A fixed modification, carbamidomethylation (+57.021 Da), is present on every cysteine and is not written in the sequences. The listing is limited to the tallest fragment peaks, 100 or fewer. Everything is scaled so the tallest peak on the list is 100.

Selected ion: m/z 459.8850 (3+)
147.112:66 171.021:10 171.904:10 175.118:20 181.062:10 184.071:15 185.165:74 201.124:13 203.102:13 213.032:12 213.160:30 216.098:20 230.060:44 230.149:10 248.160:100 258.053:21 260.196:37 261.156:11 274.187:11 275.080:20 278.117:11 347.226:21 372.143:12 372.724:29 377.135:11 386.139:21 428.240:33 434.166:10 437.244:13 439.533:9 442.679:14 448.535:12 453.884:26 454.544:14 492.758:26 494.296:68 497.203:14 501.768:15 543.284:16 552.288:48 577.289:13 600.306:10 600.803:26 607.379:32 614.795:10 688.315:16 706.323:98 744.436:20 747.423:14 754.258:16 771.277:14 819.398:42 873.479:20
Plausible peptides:
  CNTEEHIFVTK [high]
Calculated monoisotopic mass: 1376.6395 Da; Error: -4.6 ppm; Matched intensity: 53%; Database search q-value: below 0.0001; Observed mass: 1376.633 Da; Residues the ladder does not order: C1-N2
Fragment ions: {"y1": 147.112, "y2": 248.160, "y3": 347.226, "y4": 494.296, "y5": 607.379, "y6": 744.436, "y6++": 372.724, "y7": 873.479, "y7++": 437.244, "y8++": 501.768, "y9++": 552.288, "b2": 275.080, "b6": 771.277, "b6++": 386.139, "b7++": 442.679, "y2-H2O": 230.149, "y7-H2O++": 428.240, "y8-H2O++": 492.758, "y9-H2O++": 543.284, "y10-H2O++": 600.306, "b2-NH3": 258.053, "b6-H2O++": 377.135, "b7-NH3++": 434.166, "p-H2O+++": 453.884, "VT internal": 201.124, "NT internal": 216.098}

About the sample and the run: The origin of the sample is Cricetulus griseus. The sample: strain: CHO-K1 (monoclonal antibody producing); material: cells; medium: SFM-II; treatment: temperature shift to 31 °C. Protease used: trypsin. Instrument and fragmentation method: Orbitrap Eclipse, HCD.